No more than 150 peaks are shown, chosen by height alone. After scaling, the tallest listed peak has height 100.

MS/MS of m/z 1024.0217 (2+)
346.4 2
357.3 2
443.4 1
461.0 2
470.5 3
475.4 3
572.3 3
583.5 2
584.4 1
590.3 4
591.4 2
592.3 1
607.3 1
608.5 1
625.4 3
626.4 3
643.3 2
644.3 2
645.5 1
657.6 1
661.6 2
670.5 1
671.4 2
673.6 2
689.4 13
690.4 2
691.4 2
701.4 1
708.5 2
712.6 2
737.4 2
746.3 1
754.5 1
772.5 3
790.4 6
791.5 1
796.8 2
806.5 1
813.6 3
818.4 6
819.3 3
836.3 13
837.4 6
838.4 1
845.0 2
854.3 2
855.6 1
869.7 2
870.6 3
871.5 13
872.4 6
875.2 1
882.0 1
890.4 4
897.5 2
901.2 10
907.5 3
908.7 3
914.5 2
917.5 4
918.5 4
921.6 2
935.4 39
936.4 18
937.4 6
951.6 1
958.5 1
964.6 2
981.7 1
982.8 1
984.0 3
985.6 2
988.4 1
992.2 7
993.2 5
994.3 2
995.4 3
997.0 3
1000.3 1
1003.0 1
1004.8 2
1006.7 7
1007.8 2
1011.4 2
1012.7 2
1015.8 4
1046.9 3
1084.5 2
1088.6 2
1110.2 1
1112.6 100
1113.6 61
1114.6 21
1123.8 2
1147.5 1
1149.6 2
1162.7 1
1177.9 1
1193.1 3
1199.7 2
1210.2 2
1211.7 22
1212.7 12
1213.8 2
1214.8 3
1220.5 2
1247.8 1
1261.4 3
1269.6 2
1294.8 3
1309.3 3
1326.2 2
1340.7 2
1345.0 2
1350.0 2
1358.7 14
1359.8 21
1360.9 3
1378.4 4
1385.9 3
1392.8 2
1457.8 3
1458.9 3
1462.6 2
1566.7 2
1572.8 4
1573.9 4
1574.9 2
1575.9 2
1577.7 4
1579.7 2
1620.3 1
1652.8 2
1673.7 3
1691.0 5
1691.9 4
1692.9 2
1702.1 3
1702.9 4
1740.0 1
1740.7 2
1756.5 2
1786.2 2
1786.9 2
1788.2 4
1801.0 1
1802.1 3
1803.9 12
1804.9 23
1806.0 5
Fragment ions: 583.5 -> y5, 712.6 -> y6 +E, 813.6 -> y7 +T, 1112.6 -> y10 +PDS, 1211.7 -> y11 +V, 1358.7 -> y12 +M[Oxidation], 1457.8 -> y13 +V, 1572.8 -> y14 +D, 901.2 -> y16++ +VE, 590.3 -> b5, 689.4 -> b6 +V, 836.3 -> b7 +M[Oxidation], 935.4 -> b8 +V, 1577.7 -> b14, 1803.9 -> b16 +LL, 572.3 -> b5-H2O, 818.4 -> b7-H2O, 917.5 -> b8-H2O, 907.5 -> a8, 690.4 -> b6 iso1, 837.4 -> b7 iso1, 936.4 -> b8 iso1, 1113.6 -> y10 iso1, 1212.7 -> y11 iso1, 1458.9 -> y13 iso1, 1573.9 -> y14 iso1
Plausible peptides:
1. VM[Oxidation]VEDVM[Oxidation]VPDSTEILLPK | almost certain
Theoretical neutral mass: 2046.0265 Da
Intensity explained: 51%
Cleavages seen: 11 of 17
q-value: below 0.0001

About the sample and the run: Species in the dataset: Bathymodiolus thermophilus and Bathymodiolus azoricus. The sample: material: gill tissue. The protein sample was treated with trypsin for digestion. Fragments were measured at unit resolution, so match them within 0.5 m/z.